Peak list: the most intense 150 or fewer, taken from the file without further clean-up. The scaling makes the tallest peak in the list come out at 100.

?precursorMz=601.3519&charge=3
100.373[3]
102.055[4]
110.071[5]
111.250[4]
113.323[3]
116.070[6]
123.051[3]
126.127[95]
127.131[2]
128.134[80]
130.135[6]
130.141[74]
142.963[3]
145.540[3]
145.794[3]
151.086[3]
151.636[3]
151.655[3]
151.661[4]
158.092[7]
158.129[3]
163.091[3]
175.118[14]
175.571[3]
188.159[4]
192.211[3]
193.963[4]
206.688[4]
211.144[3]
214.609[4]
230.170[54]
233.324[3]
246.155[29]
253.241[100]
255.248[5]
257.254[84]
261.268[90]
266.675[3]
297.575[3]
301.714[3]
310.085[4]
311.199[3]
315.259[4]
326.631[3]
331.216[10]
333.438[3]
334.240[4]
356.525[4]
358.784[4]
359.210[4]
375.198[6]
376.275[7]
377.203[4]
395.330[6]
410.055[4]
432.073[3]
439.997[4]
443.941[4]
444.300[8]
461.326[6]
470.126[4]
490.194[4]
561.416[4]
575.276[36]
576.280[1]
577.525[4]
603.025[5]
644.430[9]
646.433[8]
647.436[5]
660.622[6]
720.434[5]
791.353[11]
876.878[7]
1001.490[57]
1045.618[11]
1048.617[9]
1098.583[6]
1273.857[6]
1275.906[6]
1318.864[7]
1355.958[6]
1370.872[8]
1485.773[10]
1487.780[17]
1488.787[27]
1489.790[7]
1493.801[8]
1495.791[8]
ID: [TMT6plex]-TLK[TMT6plex]PLTDAEEAR
Posterior probability: 99%
Calculated monoisotopic mass: 1801.0351 Da
Precursor mass error: -0.7 ppm
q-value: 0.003
Protein match: Uncharacterized protein (MGAL_10B048345, A0A8B6EE40)
Residues: 541-552
Species: Mytilus galloprovincialis
Neutral mass: 1801.034 Da
Residues whose order the peaks leave open: P4-L5, T6-D7, A8-E9
Ion assignments:
| m/z | ion |
|---|---|
| 175.118 | y1 |
| 246.155 | y2 |
| 375.198 | y3 |
| 575.276 | y5 |
| 791.353 | y7 |
| 1001.490 | y9 |
| 331.216 | b1 |
| 444.300 | b2 |
| 158.092 | y1-NH3 |
| 102.055 | immonium E |
| 230.170 | whole tag |
| 126.127 | reporter |
| 127.131 | reporter |
| 128.134 | reporter |
| 130.135 | reporter |
| 130.141 | reporter |
| 576.280 | y5 isotope |

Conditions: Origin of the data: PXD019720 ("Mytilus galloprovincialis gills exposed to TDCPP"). Taxonomy: Mytilus galloprovincialis. Recorded for this sample: run type: fraction series; material: gills; mixed conditions: control, solvent control (acetone) and TDCPP 10 µg/L at 7 and 28 days; extract: high pH reversed-phase peptide fraction; fraction: fraction 5. Protein digestion was performed with trypsin. Instrument | LTQ Orbitrap Elite.